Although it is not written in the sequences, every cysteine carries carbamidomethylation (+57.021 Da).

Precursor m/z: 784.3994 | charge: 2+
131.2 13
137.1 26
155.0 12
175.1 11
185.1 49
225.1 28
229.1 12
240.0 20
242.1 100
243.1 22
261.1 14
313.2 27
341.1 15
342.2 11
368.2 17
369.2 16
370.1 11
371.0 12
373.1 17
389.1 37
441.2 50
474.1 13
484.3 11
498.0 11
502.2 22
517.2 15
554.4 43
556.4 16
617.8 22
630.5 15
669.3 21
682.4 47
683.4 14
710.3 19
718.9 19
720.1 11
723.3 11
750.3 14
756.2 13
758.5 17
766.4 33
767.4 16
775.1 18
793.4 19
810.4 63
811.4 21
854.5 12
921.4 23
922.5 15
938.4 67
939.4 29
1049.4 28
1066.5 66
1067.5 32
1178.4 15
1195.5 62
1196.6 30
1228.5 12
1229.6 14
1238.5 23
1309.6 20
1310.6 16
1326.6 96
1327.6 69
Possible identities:
1. LQMEQQQQLQQR[+10.0083] | 0.99
Chemical formula: C57[13C]6H108N18[15N]4O22S | Calculated mass: 1566.7812 Da | Explained intensity: 61% | Bond coverage: 10 of 11 | From protein: Mitochondrial import receptor subunit TOM22 homolog (TOMM22, Q9NS69) | Protein positions: 106-117 | Order taken from the database: L1-Q2
Assigned peaks:
131.2 13 ?
137.1 26 ?
155.0 12 ?
175.1 11 ?
185.1 49 y1
225.1 28 b2-NH3
229.1 12 ?
240.0 20 ?
242.1 100 b2
243.1 22 ?
261.1 14 ?
313.2 27 y2
341.1 15 ?
342.2 11 ?
368.2 17 ?
369.2 16 ?
370.1 11 ?
371.0 12 ?
373.1 17 b3
389.1 37 ?
441.2 50 y3
474.1 13 a4
484.3 11 ?
498.0 11 ?
502.2 22 b4
517.2 15 ?
554.4 43 y4
556.4 16 ?
617.8 22 ?
630.5 15 ?
669.3 21 ?
682.4 47 y5
683.4 14 y5 13C
710.3 19 ?
718.9 19 ?
720.1 11 ?
723.3 11 ?
750.3 14 ?
756.2 13 ?
758.5 17 ?
766.4 33 ?
767.4 16 ?
775.1 18 ?
793.4 19 y6-NH3
810.4 63 y6
811.4 21 y6 13C
854.5 12 ?
921.4 23 ?
922.5 15 ?
938.4 67 y7
939.4 29 y7 13C
1049.4 28 ?
1066.5 66 y8
1067.5 32 y8 13C
1178.4 15 ?
1195.5 62 y9
1196.6 30 y9 13C
1228.5 12 ?
1229.6 14 ?
1238.5 23 b10-NH3
1309.6 20 y10-NH3
1310.6 16 y10-NH3 13C
1326.6 96 y10
1327.6 69 y10 13C

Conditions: Species sampled: Homo sapiens. Mass spectrometer: Orbitrap Fusion. Fragment m/z values are accurate only to about 0.5.